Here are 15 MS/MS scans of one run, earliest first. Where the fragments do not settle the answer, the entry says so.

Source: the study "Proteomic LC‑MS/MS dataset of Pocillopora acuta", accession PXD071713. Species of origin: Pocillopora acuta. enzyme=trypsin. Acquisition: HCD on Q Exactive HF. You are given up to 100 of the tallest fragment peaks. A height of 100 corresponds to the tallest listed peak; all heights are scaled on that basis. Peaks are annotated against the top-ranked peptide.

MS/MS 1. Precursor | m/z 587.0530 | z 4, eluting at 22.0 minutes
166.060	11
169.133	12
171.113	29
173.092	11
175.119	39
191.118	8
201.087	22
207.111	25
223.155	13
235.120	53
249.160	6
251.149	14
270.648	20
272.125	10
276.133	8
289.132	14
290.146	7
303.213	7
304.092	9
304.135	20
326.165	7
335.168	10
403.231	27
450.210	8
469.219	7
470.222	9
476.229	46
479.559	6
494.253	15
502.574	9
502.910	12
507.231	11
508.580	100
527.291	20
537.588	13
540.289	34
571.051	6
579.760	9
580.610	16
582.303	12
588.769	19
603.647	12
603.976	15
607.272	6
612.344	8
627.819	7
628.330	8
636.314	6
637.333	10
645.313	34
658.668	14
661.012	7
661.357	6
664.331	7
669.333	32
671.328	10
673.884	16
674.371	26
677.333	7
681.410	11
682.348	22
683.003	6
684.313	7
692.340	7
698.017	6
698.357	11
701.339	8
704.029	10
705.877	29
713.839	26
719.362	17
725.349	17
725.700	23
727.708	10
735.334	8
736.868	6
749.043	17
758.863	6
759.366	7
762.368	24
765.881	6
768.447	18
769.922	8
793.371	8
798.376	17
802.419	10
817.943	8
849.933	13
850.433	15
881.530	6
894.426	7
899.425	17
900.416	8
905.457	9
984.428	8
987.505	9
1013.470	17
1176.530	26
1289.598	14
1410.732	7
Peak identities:
y1 +R: 175.119
y2 +K: 303.213
y5 +HQL: 681.410
y6 +S: 768.447
y7 +L: 881.530
y12: 1410.732
y12++: 705.877
y13++ +K: 769.922
y14++ +C(cam): 849.933
y16++ +FQ: 987.505
y16+++: 658.668
y17+++ +A: 682.348
y19+++ +AE: 749.043
b2 +VA: 171.113
y14-CH4SO++: 817.943
y15-NH3++: 905.457
b9-H2O: 1013.470
parent-H2O++++: 582.303
y14++ isotope: 850.433
Call: VAEAFQC(cam)KPVEGM(ox)LSHQLKR picked at isotope +1 - 95%

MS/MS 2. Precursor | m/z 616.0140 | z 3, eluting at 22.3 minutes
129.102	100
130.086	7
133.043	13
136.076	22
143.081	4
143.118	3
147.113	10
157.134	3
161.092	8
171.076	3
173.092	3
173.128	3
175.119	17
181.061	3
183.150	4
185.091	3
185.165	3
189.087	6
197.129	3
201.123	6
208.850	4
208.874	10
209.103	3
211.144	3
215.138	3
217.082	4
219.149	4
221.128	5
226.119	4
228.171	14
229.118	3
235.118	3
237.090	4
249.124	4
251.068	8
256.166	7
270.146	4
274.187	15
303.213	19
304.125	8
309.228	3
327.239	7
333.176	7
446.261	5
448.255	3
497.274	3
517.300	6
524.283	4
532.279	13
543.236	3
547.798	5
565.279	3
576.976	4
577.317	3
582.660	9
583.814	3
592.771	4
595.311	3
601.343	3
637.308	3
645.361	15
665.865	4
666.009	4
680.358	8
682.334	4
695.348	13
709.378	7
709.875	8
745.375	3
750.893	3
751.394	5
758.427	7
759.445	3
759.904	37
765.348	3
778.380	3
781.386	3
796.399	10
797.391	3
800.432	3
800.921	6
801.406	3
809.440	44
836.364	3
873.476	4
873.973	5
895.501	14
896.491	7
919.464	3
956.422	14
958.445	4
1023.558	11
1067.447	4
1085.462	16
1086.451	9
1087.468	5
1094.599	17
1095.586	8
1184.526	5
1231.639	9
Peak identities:
y1 +R: 175.119
y2 +V: 274.187
y4 +EE: 532.279
y5 +I: 645.361
y6 +L: 758.427
y7 +H: 895.501
y7++: 448.255
y8 +Q: 1023.558
y9 +A: 1094.599
y9++: 547.798
y10 +H: 1231.639
y11++ +V: 665.865
y12++ +S: 709.378
y13++ +T: 759.904
y14++ +V: 809.440
y15++ +K: 873.476
y15+++: 582.660
b2 +VK: 228.171
b3 +V: 327.239
y13-H2O++: 750.893
y13-NH3++: 751.394
y14-H2O++: 800.432
y14-NH3++: 800.921
b2-NH3: 211.144
b3-H2O: 309.228
y12++ isotope: 709.875
y15++ isotope: 873.973
Call: VKVTSVHAQHLIEEVR picked at isotope +1 - 99%

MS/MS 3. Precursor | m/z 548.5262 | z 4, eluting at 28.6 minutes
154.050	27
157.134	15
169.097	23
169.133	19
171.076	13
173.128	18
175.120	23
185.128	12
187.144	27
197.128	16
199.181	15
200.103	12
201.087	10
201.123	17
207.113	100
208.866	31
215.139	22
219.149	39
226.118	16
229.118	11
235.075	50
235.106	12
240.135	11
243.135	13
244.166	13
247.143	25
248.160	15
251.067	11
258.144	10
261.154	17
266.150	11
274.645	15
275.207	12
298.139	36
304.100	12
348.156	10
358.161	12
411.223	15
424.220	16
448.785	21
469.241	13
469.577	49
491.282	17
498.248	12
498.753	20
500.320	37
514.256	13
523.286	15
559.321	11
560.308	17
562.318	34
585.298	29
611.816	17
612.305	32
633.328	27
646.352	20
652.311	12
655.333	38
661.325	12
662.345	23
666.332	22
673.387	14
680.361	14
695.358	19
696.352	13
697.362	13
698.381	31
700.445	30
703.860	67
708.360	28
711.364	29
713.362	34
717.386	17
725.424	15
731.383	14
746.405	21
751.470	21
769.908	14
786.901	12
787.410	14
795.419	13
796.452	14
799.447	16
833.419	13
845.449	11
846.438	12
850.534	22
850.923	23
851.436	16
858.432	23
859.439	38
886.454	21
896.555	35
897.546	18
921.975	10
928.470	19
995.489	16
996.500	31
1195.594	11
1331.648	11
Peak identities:
y2 +KK: 275.207
y4 +SE: 491.282
y5 +A: 562.318
y11: 1331.648
y11++: 666.332
y14++ +AAV: 786.901
y16++ +GA: 850.923
y17++ +A: 886.454
y18++ +A: 921.975
b2 +SM(ox): 235.075
b3 +I: 348.156
b10: 859.439
b11 +H: 996.500
b11++: 498.753
b2-CH4SO: 171.076
Call: SM(ox)IAAGAAAVHFEDQLASEKK picked at isotope +1 - 99%

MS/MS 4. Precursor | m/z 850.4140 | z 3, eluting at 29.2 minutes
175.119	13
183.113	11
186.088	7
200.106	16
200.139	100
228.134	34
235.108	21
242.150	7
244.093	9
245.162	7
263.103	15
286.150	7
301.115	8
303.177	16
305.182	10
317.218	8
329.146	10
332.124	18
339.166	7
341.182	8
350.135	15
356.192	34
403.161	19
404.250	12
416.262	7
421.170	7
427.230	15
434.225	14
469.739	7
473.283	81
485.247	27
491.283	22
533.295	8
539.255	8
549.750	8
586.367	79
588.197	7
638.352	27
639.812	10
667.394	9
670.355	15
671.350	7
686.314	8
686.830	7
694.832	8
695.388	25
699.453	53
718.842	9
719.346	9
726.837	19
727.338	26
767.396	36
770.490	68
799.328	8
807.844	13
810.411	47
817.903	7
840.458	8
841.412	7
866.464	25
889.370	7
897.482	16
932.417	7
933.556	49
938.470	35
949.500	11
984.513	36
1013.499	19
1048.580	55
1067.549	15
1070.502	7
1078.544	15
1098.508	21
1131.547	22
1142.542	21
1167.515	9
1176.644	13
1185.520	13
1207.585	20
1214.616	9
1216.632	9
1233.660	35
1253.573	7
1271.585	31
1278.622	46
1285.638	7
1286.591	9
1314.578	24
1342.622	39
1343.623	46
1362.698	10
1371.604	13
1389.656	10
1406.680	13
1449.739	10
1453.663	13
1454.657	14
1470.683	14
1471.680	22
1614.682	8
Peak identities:
y1 +R: 175.119
b11: 1207.585
b12 +A: 1278.622
b12++: 639.812
b13 +Q: 1406.680
b13-NH3: 1389.656
b13-H2O++: 694.832
Call: EQRPHVQSTSGAQEQRPPC(cam)LSR picked at isotope +1 - 20%; EQRPHVQSTSGAQEQ(deam)RPPC(cam)LSR - 15%

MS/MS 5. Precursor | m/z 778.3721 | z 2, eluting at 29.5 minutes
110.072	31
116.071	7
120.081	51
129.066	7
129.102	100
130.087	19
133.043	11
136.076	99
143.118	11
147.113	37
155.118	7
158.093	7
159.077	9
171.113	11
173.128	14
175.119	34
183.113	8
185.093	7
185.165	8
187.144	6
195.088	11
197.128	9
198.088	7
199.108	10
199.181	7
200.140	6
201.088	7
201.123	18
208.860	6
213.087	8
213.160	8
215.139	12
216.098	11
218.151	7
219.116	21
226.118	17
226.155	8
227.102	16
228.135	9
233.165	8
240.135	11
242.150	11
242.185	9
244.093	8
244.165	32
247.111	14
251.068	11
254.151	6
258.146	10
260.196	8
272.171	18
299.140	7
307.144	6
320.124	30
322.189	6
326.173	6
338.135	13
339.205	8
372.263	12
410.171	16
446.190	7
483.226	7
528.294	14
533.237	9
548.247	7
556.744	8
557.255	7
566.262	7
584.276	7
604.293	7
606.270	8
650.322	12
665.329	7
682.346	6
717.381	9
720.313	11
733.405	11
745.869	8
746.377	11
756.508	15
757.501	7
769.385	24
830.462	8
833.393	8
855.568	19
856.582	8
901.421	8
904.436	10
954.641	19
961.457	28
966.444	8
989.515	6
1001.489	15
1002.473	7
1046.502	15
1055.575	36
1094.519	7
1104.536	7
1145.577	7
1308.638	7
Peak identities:
y1 +K: 147.113
y10: 1046.502
y11 +V: 1145.577
y12 +Y: 1308.638
b2 +M(ox)V: 247.111
b3 +Y: 410.171
b5 +VG: 566.262
y1-H2O: 129.102
y1-NH3: 130.087
y2-H2O: 258.146
b2-CH4SO: 183.113
b5-H2O: 548.247
b10-CH4SO: 1001.489
a2: 219.116
parent-CH4SO++: 745.869
Y immonium: 136.076
parent-CH4SO++ isotope: 746.377
Call: M(ox)VYVGGLAEEVDEK picked at isotope +1 - 65%

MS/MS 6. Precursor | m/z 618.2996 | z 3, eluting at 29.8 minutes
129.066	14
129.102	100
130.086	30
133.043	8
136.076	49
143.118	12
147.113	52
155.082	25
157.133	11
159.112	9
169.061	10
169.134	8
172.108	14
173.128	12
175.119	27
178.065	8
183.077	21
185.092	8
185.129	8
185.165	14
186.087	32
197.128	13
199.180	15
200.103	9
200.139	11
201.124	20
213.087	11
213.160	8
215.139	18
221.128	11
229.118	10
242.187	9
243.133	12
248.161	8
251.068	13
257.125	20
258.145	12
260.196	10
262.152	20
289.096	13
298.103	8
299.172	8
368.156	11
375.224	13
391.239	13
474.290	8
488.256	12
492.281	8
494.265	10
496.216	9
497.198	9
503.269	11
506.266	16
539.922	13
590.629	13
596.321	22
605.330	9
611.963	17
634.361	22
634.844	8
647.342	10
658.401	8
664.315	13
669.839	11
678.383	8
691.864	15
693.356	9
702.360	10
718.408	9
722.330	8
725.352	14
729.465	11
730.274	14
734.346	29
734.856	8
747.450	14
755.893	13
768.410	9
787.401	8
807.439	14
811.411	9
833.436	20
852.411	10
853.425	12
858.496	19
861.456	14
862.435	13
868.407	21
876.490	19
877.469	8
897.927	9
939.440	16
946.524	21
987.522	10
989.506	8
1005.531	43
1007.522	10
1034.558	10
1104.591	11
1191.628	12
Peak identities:
y1 +K: 147.113
y2 +I: 260.196
y3 +M: 391.239
y4 +D: 506.266
y5 +K: 634.361
y6 +I: 747.450
y7 +E: 876.490
y8 +E: 1005.531
y8++: 503.269
y9 +V: 1104.591
y10 +S: 1191.628
y10++: 596.321
y11++ +M(ox): 669.839
b2 +QA: 200.103
b3 +G: 257.125
y1-H2O: 129.102
y1-NH3: 130.086
y2-H2O: 242.187
y4-H2O: 488.256
y8-H2O: 987.522
y8-H2O++: 494.265
y12-H2O++: 725.352
b2-NH3: 183.077
b4-NH3: 368.156
b5-H2O: 496.216
b5-NH3: 497.198
b7-H2O: 730.274
b13-H2O++: 722.330
a2: 172.108
parent-H2O+++: 611.963
Call: QAGQEM(ox)SVEEIKDMIK picked at isotope +1 - 99%

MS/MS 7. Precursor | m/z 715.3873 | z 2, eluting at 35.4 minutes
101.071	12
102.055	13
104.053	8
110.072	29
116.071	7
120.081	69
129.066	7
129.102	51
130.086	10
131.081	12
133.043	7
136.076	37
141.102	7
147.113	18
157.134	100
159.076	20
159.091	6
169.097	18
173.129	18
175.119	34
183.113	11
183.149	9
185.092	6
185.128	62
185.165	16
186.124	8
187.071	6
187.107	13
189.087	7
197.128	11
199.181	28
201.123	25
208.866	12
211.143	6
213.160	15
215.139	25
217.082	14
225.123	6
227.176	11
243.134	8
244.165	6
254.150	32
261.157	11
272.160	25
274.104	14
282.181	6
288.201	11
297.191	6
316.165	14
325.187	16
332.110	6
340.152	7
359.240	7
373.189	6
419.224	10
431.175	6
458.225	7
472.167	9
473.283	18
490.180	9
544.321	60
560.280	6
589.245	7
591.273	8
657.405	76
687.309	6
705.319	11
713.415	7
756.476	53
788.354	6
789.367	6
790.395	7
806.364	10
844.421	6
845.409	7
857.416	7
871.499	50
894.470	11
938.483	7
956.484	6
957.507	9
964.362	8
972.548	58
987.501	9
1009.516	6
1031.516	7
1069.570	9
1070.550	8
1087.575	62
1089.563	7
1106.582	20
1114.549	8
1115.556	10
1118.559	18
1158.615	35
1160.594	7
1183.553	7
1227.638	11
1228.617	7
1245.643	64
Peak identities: no assignments
Call: no peptide assigned

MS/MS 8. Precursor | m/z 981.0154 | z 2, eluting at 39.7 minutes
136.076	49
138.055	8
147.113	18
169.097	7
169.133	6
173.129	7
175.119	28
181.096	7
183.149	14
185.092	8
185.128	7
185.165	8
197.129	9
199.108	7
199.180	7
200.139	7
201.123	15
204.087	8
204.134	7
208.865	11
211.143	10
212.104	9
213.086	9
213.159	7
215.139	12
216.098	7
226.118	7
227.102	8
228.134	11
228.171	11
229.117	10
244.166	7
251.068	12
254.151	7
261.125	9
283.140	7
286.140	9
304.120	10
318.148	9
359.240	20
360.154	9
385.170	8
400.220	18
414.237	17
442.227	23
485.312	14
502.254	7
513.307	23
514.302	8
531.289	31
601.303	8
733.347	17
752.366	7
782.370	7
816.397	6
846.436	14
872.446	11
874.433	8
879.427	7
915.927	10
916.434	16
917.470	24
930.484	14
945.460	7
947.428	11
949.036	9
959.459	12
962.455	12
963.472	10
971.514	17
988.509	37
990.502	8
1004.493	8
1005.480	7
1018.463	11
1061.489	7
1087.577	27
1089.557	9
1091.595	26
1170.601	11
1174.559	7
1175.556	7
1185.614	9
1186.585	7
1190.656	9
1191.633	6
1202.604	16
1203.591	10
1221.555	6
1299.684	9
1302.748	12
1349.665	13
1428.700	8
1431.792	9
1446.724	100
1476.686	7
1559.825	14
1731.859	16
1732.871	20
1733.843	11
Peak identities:
y1 +R: 175.119
y3 +LA: 359.240
y5 +GD: 531.289
y7 +SD: 733.347
y8 +L: 846.436
y9 +A: 917.470
y10 +A: 988.509
y11 +V: 1087.577
y12 +D: 1202.604
y13 +F: 1349.665
y14 +P: 1446.724
y17 +GDL: 1731.859
y18++ +K: 930.484
b2 +VK: 228.171
b4 +GD: 400.220
b5 +L: 513.307
b8 +PFD: 872.446
b9 +V: 971.514
b2-NH3: 211.143
a5: 485.312
internal GDL: 286.140
internal PFD: 360.154
internal KGDL: 414.237
internal PFDVAA: 601.303
y17 isotope: 1732.871
Call: VKGDLPFDVAALSDGDLAR picked at isotope +2 - 99%

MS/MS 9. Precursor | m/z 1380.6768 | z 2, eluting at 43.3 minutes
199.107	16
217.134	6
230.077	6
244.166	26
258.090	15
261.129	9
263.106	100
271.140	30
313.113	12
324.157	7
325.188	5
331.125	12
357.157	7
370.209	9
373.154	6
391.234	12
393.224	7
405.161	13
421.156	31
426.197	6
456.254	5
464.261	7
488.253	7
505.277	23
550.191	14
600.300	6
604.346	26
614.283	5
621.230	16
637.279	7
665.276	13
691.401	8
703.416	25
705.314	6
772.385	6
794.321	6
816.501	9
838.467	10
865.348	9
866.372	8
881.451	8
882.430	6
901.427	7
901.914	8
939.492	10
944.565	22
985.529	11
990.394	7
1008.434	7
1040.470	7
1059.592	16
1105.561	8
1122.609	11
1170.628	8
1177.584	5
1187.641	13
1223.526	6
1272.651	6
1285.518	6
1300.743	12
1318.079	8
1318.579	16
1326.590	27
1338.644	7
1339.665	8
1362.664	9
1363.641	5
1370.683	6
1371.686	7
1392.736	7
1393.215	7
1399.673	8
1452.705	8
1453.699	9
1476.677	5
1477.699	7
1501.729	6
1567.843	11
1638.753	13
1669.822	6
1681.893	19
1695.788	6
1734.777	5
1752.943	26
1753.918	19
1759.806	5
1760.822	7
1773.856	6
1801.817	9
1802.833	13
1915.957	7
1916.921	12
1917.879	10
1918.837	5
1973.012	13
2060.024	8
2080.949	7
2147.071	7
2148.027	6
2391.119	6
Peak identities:
y2 +PK: 244.166
y3 +F: 391.234
y4 +N: 505.277
y5 +V: 604.346
y6 +V: 703.416
y7 +I: 816.501
y9 +GA: 944.565
y10 +D: 1059.592
y11 +Q: 1187.641
y12 +L: 1300.743
y15 +N(-nh3)GI: 1567.843
y16 +N: 1681.893
y17 +A: 1752.943
y18 +Y: 1915.957
y19 +G: 1973.012
y20 +S: 2060.024
y21 +S: 2147.071
y23 +ED: 2391.119
b3 +GNV: 271.140
b4 +V: 370.209
b6 +ED: 614.283
b10: 1008.434
y4-NH3: 488.253
y11-NH3: 1170.628
parent-H2O++: 1371.686
Call: GNVVEDSSGYANN(-nh3)GILQDGAIVVNFPK - 55%; GNVVEDSSGYAN(-nh3)NGILQDGAIVVNFPK - 15%

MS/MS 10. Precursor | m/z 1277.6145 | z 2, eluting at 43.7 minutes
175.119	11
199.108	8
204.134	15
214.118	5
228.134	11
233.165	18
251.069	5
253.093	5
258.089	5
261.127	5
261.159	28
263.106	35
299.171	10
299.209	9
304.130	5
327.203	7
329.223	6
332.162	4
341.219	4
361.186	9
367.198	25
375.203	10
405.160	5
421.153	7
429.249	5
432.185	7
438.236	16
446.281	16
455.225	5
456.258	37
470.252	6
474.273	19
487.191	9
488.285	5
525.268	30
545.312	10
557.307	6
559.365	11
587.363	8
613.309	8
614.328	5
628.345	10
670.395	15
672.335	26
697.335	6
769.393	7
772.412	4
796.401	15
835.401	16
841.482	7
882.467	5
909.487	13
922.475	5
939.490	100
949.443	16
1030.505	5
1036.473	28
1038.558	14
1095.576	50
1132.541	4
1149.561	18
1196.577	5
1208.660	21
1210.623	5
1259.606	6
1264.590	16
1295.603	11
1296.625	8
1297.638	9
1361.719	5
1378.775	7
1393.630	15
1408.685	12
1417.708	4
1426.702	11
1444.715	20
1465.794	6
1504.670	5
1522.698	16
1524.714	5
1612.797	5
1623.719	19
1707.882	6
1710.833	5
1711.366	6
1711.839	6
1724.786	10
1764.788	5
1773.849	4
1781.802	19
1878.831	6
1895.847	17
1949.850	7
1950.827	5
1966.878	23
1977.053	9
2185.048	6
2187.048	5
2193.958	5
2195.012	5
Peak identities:
y2 +GK: 204.134
y3 +Y: 367.198
y4 +A: 438.236
y5 +S: 525.268
y6 +F: 672.335
y7 +Y: 835.401
y8 +N: 949.443
y9 +S: 1036.473
y10 +L: 1149.561
y11 +D: 1264.590
y12 +E: 1393.630
y13 +E: 1522.698
y14 +T: 1623.719
y15 +T: 1724.786
y16 +G: 1781.802
y17 +N: 1895.847
y18 +A: 1966.878
b2 +IF: 261.159
b5 +VGG: 474.273
b6 +I: 587.363
b21: 2187.048
y10-NH3: 1132.541
y13-H2O: 1504.670
y16-NH3: 1764.788
y17-NH3: 1878.831
y18-NH3: 1949.850
b5-H2O: 456.258
a2: 233.165
a5: 446.281
a6: 559.365
internal VGG: 214.118
internal GGI: 228.134
internal IAN: 299.171
internal VGGI: 327.203
internal FVGG: 361.186
Call: IFVGGIANGTTEEDLSNYFSAYGK picked at isotope +1 - 99%

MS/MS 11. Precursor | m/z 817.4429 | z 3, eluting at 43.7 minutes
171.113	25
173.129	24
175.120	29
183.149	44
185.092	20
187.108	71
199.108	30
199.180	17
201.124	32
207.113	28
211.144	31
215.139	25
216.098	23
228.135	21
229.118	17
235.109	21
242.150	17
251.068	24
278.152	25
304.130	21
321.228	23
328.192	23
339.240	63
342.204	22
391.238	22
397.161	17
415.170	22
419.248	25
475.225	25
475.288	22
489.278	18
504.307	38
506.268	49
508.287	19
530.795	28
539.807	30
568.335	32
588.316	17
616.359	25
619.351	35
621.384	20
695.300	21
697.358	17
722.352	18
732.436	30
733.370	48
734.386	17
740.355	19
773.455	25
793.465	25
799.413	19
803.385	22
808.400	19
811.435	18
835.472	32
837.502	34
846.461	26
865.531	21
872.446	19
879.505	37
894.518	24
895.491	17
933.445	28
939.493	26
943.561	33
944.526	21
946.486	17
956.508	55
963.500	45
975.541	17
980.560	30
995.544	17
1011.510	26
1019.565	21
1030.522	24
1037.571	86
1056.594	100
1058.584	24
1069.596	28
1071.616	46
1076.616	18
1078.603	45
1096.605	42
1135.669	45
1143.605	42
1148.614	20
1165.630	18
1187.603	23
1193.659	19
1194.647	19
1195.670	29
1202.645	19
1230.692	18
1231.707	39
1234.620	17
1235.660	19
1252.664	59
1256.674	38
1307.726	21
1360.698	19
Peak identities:
y7: 733.370
y8 +L: 846.461
y10 +PI: 1056.594
y11 +H: 1193.659
b3 +NYH: 415.170
b6 +FQI: 803.385
b8 +IN: 1030.522
b9 +L: 1143.605
b10 +L: 1256.674
y11-H2O++: 588.316
b3-H2O: 397.161
b16-NH3++: 963.500
parent-NH3+++: 811.435
Call: NYHFQIINLLHPILPESSSVK picked at isotope +1 - 75%

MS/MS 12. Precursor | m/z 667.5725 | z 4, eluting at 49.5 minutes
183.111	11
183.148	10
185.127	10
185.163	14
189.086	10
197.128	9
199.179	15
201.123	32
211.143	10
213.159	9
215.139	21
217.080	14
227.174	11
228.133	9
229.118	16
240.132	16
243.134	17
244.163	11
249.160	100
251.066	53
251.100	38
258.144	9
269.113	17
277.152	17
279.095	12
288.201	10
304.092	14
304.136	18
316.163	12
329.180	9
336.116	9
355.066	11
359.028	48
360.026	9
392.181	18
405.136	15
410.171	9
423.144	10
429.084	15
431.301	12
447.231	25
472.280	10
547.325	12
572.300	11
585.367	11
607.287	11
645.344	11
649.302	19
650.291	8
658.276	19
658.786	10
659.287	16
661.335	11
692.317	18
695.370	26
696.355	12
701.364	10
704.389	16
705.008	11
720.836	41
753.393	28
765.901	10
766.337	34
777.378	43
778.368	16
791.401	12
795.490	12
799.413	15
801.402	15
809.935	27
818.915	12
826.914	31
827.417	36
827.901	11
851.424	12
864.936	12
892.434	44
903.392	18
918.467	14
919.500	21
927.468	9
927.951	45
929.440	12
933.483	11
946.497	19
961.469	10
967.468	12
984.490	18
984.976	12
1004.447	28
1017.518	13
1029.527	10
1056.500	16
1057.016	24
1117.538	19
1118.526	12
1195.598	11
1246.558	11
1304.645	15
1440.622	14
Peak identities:
y4: 447.231
y7 +GFD: 766.337
y8 +H: 903.392
y9 +T: 1004.447
y10 +I: 1117.538
y11 +E: 1246.558
y12++ +H: 692.317
y13++ +G: 720.836
y14++ +I: 777.378
y15++ +V: 826.914
y16++ +M: 892.434
y17++ +A: 927.951
y18++ +L: 984.490
y20++ +GS: 1056.500
b2 +YI: 277.152
b3 +D: 392.181
a2: 249.160
internal GSL-H2O: 240.132
internal GSL: 258.144
internal GSLA: 329.180
internal DYG: 336.116
y15++ isotope: 827.417
Call: YIDYGSLAMVIGHEITHGFDSQGR picked at isotope +1 - 99%

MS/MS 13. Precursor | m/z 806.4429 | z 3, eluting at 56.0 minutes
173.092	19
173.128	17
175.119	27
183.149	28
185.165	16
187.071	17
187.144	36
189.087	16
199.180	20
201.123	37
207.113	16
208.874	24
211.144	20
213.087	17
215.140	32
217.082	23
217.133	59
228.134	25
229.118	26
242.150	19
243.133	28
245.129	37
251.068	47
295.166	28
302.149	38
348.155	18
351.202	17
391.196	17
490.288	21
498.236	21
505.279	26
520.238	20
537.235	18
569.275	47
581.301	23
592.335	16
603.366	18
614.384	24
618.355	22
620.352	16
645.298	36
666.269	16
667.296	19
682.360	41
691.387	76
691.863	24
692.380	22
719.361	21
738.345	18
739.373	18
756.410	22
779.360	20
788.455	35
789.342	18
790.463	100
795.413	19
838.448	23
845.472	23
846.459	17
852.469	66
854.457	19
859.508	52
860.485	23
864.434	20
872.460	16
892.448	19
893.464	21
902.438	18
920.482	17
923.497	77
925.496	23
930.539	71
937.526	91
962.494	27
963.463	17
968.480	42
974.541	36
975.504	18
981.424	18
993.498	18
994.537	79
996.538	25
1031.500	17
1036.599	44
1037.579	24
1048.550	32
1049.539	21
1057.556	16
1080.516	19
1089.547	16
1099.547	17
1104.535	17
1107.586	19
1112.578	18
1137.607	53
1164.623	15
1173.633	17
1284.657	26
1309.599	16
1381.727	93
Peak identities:
y4: 490.288
y5 +L: 603.366
y8 +ED(me)L: 974.541
y9 +Y: 1137.607
y11 +PF: 1381.727
b6: 620.352
b7 +A: 691.387
b8 +V: 790.463
b9 +F: 937.526
b10 +V: 1036.599
y11-H2O++: 682.360
internal PFYE: 537.235
internal PFYED(me)L: 779.360
Call: VVGHNLAVFVPFYED(me)LLTEIK - 65%; VVGHNLAVFVPFYE(me)DLLTEIK - 20%

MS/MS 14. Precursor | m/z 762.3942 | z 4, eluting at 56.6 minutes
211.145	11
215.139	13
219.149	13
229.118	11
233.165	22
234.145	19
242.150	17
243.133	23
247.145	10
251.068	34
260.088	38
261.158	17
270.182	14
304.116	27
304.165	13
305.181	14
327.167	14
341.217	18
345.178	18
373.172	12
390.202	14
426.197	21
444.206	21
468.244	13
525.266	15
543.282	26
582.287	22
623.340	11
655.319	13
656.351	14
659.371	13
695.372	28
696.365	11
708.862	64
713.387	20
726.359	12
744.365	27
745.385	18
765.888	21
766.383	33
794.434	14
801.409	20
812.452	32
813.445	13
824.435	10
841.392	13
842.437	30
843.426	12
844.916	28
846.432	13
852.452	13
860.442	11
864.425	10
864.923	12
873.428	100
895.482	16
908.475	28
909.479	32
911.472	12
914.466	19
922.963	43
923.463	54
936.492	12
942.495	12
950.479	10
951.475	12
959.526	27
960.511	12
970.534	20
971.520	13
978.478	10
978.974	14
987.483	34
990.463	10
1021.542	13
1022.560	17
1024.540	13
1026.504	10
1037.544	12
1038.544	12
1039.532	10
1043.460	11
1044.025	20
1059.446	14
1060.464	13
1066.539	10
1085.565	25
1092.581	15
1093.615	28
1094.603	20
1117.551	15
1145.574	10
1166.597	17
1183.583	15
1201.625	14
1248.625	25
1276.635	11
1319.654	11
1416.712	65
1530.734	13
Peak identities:
y2 +SK: 234.145
y3 +A: 305.181
y4 +Y: 468.244
y5 +N: 582.287
y6 +L: 695.372
y7 +F: 842.437
y8 +K: 970.534
y9 +D: 1085.565
y10 +Y: 1248.625
y11 +A: 1319.654
y12 +P: 1416.712
y12++: 708.862
y13++ +N: 765.888
y14++ +A: 801.409
y15++ +S: 844.916
y16++ +G: 873.428
y17++ +V: 922.963
y18++ +E: 987.483
y19++ +L: 1044.025
y20++ +F: 1117.551
b3 +SDG: 260.088
b4 +L: 373.172
b5 +A: 444.206
b6 +V: 543.282
b8 +LG: 713.387
b9 +V: 812.452
b10 +F: 959.526
y7-H2O: 824.435
y16-H2O++: 864.425
y16-NH3++: 864.923
y18-H2O++: 978.478
y18-NH3++: 978.974
b5-H2O: 426.197
b6-H2O: 525.266
b9-H2O: 794.434
a4: 345.178
internal LE-CO: 215.139
internal VF-CO: 219.149
internal EV: 229.118
internal FL-CO: 233.165
internal GLA: 242.150
internal LE: 243.133
internal VF: 247.145
internal FL: 261.158
internal VLG: 270.182
internal GVF: 304.165
internal GLAV: 341.217
internal FLE: 390.202
y13++ isotope: 766.383
y17++ isotope: 923.463
Call: SDGLAVLGVFLEVGSANPAYDKFLNYASK picked at isotope +1 - 99%

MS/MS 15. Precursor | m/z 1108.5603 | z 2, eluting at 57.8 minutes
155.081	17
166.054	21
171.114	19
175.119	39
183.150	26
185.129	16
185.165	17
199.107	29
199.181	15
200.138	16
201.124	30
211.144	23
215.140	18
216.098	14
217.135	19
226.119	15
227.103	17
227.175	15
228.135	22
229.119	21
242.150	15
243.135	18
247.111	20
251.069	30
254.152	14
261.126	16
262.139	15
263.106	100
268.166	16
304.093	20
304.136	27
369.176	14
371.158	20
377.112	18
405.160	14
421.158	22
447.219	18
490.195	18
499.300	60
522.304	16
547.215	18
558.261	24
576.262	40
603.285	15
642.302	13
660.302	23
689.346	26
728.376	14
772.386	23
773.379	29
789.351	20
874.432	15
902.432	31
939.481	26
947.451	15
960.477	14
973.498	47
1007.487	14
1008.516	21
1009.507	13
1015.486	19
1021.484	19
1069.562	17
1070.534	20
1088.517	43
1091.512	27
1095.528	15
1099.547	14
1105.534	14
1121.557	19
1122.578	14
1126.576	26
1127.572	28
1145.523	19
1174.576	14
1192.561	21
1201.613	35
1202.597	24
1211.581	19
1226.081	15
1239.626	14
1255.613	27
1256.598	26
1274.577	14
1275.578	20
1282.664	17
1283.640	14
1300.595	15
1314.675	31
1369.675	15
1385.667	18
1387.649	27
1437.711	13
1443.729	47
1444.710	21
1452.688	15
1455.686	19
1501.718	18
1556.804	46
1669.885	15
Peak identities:
y2 +KD: 262.139
y4 +NA: 447.219
y5 +E: 576.262
y6 +I: 689.346
y9 +GNL: 973.498
y10 +D: 1088.517
y11 +L: 1201.613
y12 +L: 1314.675
y13 +E: 1443.729
y14 +L: 1556.804
y15 +I: 1669.885
b2 +GI: 171.114
b5 +C(cam)SE: 547.215
b6 +I: 660.302
b7 +L: 773.379
b8 +E: 902.432
y5-H2O: 558.261
b6-H2O: 642.302
a8: 874.432
parent-H2O++: 1099.547
internal C(cam)SE: 377.112
internal IC(cam)SE: 490.195
Call: GIC(cam)SEILELLDGNLIENAKD - 99%